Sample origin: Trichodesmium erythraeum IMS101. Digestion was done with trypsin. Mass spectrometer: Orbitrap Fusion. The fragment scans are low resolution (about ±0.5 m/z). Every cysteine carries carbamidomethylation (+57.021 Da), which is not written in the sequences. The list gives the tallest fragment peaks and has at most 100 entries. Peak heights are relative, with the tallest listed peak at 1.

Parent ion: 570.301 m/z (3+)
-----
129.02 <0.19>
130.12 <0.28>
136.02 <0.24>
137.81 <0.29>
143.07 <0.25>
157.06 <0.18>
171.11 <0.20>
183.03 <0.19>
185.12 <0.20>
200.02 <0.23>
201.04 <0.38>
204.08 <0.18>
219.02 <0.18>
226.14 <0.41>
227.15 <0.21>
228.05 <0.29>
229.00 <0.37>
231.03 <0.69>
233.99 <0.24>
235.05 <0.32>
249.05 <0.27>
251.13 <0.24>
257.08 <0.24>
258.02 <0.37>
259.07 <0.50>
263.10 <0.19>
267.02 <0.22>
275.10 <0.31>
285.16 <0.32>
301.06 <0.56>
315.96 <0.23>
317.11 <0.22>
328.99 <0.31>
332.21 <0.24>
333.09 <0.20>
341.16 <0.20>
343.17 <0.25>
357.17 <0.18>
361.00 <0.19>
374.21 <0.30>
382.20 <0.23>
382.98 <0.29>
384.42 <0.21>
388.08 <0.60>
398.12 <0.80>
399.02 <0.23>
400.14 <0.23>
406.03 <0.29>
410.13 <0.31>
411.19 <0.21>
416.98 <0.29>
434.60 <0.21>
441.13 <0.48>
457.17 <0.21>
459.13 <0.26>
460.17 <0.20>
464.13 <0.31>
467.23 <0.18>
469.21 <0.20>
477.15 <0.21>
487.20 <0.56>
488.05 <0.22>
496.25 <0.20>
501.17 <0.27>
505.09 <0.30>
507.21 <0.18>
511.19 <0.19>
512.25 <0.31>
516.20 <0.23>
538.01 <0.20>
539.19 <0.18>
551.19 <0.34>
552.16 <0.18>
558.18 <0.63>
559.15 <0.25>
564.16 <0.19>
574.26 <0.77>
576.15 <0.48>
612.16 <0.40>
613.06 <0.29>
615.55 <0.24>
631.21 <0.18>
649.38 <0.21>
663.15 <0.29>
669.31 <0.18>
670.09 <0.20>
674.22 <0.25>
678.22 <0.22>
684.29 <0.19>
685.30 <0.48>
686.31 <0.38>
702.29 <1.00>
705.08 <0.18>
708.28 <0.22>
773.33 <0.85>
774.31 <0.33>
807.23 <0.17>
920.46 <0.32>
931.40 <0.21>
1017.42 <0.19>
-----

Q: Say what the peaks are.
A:
| m/z | ion |
|---|---|
| 275.10 | y2 |
| 374.21 | y3 |
| 487.20 | y4 |
| 574.26 | y5 |
| 702.29 | y6 |
| 773.33 | y7 |
| 920.46 | y8 |
| 406.03 | b3 |
| 505.09 | b4 |
| 576.15 | b5 |
| 612.16 | b11++ |
| 129.02 | y1-H2O |
| 257.08 | y2-H2O |
| 684.29 | y6-H2O |
| 388.08 | b3-H2O |
| 249.05 | a2 |
| 477.15 | a4 |
| 469.21 | y4-H2O or b8++ |
| 558.18 | b5-H2O or y10-H2O++ |
| 488.05 | y4 iso1 |
| 774.31 | y7 iso1 |

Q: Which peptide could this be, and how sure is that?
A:
1. EFEVAVNFAQSLVQK, probability 99%

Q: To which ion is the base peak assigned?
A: For m/z 702.29, the assignment is y6: the last 6 residues (QSLVQK), charge 1+.